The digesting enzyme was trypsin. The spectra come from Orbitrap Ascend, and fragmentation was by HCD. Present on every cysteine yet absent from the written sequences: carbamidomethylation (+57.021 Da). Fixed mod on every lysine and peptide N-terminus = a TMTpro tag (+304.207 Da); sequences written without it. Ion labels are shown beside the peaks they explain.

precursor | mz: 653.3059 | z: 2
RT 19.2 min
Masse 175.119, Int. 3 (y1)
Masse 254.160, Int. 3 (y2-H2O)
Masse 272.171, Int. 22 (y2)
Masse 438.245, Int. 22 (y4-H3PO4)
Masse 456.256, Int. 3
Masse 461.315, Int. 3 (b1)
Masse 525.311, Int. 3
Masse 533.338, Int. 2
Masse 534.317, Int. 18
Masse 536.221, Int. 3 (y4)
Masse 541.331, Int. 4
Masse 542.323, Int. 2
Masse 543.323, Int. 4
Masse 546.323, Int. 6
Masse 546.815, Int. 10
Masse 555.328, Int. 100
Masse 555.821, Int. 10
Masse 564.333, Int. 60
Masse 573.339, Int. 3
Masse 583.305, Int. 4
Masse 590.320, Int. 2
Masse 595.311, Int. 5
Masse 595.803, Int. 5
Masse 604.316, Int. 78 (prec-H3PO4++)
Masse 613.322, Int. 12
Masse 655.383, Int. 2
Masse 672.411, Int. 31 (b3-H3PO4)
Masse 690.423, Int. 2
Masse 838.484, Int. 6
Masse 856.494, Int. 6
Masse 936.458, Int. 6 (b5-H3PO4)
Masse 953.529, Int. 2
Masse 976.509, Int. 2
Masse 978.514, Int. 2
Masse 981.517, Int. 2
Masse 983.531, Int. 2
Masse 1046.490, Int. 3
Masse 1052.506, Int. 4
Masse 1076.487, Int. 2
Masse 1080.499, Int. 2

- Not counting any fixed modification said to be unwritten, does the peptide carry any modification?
  Yes, it is modified: phosphorylation on T3 and phosphorylation on S5.

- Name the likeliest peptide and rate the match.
  RQT(ph)PS(ph)PR (0.99)

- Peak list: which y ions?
  y1, y2 and y4.

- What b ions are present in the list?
  b1.